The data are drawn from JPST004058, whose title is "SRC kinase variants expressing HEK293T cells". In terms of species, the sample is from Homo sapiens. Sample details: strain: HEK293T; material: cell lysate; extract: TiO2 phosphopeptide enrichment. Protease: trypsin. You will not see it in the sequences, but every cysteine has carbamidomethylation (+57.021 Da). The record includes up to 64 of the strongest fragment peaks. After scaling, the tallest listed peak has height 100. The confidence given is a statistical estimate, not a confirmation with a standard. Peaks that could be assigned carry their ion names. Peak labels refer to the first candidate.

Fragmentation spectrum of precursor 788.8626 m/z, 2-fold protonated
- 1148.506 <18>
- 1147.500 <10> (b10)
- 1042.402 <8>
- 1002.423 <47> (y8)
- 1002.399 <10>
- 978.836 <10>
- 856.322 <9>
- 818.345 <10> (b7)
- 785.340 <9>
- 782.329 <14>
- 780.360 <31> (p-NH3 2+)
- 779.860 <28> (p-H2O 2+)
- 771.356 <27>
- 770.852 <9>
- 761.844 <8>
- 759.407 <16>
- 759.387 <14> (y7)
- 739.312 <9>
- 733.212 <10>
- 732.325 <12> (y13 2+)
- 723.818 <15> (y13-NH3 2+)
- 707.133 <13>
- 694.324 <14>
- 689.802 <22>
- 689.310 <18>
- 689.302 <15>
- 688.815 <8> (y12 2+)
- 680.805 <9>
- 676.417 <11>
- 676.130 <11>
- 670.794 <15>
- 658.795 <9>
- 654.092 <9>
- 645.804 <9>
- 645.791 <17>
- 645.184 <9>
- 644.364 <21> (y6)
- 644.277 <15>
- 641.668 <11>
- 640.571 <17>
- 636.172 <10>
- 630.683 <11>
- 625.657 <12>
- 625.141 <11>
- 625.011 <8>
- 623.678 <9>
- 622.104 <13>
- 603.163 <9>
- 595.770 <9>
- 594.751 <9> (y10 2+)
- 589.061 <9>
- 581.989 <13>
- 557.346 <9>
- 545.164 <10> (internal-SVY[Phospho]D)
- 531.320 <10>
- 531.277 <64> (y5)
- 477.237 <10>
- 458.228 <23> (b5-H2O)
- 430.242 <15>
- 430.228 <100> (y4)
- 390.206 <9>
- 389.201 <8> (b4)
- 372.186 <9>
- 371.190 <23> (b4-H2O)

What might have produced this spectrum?
LSSTSVY[Phospho]DLTPGEK 0.99